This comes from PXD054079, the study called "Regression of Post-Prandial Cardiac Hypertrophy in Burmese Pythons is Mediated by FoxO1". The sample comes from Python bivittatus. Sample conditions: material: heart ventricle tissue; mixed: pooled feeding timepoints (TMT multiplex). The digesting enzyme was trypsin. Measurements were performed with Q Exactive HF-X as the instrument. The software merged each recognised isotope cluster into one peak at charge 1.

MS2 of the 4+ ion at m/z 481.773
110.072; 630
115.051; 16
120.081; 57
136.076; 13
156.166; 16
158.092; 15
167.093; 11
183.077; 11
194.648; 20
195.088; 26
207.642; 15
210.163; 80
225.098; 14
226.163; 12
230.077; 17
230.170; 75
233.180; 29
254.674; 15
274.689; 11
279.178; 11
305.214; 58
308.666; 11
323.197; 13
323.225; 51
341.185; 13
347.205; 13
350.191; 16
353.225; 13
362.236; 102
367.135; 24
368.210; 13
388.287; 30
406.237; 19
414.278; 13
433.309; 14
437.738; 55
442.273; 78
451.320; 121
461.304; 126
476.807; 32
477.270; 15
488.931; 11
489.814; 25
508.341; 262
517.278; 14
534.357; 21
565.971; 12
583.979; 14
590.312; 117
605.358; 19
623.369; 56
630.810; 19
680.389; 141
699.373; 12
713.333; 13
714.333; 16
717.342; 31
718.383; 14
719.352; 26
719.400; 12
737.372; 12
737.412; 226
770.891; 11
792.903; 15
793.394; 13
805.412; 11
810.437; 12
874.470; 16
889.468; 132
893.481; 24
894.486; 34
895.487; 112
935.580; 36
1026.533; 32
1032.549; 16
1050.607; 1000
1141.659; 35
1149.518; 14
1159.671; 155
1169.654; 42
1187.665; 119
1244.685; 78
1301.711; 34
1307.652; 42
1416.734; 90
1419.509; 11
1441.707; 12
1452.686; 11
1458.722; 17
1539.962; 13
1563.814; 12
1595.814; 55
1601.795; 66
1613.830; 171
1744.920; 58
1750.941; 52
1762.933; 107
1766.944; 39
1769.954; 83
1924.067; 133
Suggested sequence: MAHSK(tmtpro)TRANDGK(tmtpro)
ID confidence: 0.30
Alternatives: none
Peaks accounted for: 110.072 imm. H, 508.341 y_2, 737.412 y_4, 1159.671 a_8, 1924.067 parent, 451.320 y_1, 1187.665 b_8, 1416.734 b_10, 305.214 intact tag, 623.369 y_3, 1169.654 b_8-H2O, 1301.711 b_9, 605.358 y_3-H2O, 254.674 y_2^2, 477.270 parent-H2O^4, 433.309 y_1-H2O, 226.163 y_1^2, 719.400 y_4-H2O